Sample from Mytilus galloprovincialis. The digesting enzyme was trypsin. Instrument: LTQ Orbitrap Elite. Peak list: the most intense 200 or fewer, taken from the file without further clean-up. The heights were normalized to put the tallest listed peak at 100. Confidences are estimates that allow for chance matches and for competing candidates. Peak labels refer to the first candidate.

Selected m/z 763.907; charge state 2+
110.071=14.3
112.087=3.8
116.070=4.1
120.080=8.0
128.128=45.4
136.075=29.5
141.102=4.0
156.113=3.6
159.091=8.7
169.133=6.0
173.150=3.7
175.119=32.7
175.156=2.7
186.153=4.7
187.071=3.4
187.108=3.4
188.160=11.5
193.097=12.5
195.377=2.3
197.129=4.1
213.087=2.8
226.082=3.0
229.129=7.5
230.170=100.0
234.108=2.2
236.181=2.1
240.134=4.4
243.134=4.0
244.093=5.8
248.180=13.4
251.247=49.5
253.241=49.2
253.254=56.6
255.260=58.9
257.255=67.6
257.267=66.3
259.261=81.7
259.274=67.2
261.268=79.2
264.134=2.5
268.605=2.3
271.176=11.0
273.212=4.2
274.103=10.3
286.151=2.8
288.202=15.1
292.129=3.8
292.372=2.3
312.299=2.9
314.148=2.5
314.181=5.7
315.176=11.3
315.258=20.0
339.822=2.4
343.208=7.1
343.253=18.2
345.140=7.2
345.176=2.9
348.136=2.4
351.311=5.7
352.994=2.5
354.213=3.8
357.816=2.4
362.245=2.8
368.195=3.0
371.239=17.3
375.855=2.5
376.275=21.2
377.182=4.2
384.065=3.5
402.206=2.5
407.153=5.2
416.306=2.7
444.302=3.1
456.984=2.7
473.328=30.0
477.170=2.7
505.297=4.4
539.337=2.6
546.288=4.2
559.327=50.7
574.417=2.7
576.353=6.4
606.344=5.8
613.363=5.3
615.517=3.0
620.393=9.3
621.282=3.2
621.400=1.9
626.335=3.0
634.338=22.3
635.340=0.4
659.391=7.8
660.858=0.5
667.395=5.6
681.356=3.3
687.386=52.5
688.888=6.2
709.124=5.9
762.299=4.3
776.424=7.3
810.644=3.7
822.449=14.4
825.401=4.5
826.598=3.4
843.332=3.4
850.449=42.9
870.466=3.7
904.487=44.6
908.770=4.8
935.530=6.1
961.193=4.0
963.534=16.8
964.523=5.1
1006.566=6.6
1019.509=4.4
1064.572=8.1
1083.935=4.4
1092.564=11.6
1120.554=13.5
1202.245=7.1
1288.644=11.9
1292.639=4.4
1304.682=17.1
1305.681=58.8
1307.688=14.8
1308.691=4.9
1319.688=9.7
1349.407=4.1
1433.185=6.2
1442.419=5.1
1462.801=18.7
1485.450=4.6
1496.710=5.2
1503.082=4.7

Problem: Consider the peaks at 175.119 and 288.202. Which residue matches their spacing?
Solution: With a residue mass of 113.084, leucine or isoleucine (L/I) matches the gap of 113.083.

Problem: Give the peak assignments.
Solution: 112.087 immonium R-NH3, 128.128 tag reporter, 136.075 immonium Y, 175.119 y1, 230.170 whole tag, 271.176 y2-NH3, 288.202 y2, 315.258 a1, 343.253 b1, 371.239 y3-CH4SO, 416.306 a2, 444.302 b2, 559.327 b3, 613.363 y5-CH4SO, 659.391 a4, 687.386 b4, 776.424 y6-CH4SO, 822.449 a5, 850.449 b5, 904.487 y7-CH4SO, 963.534 b6, 1019.509 y8-CH4SO, 1120.554 y9-CH4SO

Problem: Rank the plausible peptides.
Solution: (tmt)-LTDQYLEM(ox)LR (0.99)

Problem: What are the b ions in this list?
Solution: b1, b2, b3, b4, b5 and b6.

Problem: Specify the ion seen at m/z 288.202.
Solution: Ion: y2. m/z: 288.202. Corresponds to the last 2 residues (LR), charge 1+.

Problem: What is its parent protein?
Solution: Band 7 domain-containing protein (MGAL_10B043190, A0A8B6GGD0), residues 276 to 285.